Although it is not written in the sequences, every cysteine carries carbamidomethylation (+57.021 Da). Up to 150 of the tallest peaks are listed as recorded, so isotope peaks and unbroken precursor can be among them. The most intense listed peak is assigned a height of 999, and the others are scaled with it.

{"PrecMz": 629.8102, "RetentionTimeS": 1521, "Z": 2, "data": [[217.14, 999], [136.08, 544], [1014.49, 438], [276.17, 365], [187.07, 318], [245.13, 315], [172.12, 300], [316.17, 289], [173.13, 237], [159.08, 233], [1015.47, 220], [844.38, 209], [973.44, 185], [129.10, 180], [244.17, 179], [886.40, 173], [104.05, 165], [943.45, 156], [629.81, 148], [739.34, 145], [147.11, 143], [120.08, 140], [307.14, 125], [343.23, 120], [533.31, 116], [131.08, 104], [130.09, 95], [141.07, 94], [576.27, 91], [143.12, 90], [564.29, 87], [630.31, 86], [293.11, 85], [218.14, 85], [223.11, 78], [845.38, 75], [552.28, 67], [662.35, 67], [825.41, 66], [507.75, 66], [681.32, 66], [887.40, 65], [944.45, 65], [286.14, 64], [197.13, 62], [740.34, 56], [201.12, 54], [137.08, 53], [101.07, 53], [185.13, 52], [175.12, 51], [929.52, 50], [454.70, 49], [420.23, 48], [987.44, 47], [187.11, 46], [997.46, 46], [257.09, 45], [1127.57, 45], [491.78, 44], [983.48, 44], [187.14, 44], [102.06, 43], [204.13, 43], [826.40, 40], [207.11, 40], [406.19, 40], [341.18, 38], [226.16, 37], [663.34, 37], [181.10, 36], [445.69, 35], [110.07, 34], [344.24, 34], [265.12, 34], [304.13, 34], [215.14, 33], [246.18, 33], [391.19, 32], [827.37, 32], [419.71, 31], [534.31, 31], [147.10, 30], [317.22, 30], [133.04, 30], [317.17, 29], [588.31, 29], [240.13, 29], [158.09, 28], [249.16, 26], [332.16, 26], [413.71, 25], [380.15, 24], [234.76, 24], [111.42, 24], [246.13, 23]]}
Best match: MIAVYETANPK, carrying a sodium ion in place of a proton (+21.982 Da) at an undetermined site (0.90)
Peak labels: 147.11 y1, 244.17 y2, 681.32 y6, 844.38 y7, 943.45 y8, 1014.49 y9, 507.75 y9(2+), 1127.57 y10, 564.29 y10(2+), 245.13 b2, 316.17 b3, 129.10 y1-H2O, 130.09 y1-NH3, 226.16 y2-H2O, 341.18 y3-NH3, 332.16 y6-H2O(2+), 827.37 y7-NH3, 997.46 b9-H2O, 217.14 a2, 629.81 parent(2+), 185.13 int(IA), 104.05 imm(M), 136.08 imm(Y), 137.08 imm(Y) isotope, 218.14 a2 isotope, 246.13 b2 isotope, 317.17 b3 isotope, 630.31 parent(2+) isotope, 845.38 y7 isotope, 944.45 y8 isotope

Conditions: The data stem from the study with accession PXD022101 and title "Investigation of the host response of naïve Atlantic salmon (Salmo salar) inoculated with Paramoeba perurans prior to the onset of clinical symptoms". The sample comes from Salmo salar. Experimental condition: material: blood serum. Protein digestion was performed with trypsin. Fragmentation by HCD; spectra measured on Q Exactive.